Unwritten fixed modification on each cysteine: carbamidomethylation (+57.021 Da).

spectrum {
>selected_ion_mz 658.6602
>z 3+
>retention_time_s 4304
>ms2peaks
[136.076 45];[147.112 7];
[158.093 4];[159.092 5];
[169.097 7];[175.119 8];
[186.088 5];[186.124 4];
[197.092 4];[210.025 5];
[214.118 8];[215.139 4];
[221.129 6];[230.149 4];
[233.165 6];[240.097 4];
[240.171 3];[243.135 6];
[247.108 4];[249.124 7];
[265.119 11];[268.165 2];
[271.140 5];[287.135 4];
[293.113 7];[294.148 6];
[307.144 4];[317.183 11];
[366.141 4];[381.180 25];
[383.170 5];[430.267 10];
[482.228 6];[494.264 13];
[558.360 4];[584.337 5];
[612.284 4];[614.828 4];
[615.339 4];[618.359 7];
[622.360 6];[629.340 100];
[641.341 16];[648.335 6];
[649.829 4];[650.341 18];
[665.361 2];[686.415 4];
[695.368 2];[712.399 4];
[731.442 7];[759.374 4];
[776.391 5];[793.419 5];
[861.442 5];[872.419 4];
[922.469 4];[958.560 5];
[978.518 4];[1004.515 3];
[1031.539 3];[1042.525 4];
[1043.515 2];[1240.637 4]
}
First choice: VNGQTFLEYEQK[+43.0058]LSM[+15.9949]K - 0.90
Modified residues: carbamylation on K12 and oxidation on M15 | Chemical formula: C86H136N22O29S | Cleavages seen: 9 of 15 | From protein: Galectin (DPMN_087444, A0A9D4KST6) | Organism: Dreissena polymorpha | Measured neutral mass: 1972.959 Da
Ions assigned: 136.076: immonium Y; 147.112: y1; 186.124: a2; 197.092: b2-17; 214.118: b2; 230.149: y2-64; 271.140: b3; 287.135: int GQT; 294.148: y2; 317.183: y3-64; 381.180: y3; 430.267: y4-64; 494.264: y4; 648.335: y5-17; 665.361: y5; 776.391: y6-17; 793.419: y6; 872.419: b8-17; 922.469: y7

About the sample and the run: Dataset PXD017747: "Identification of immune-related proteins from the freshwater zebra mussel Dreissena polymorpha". The sample was taken from Dreissena polymorpha. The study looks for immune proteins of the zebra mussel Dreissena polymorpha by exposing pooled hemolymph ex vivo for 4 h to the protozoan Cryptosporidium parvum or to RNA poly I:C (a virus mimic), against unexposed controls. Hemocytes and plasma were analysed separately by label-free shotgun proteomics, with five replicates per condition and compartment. The digestion used trypsin. Tandem mass spectra were obtained on Q Exactive HF.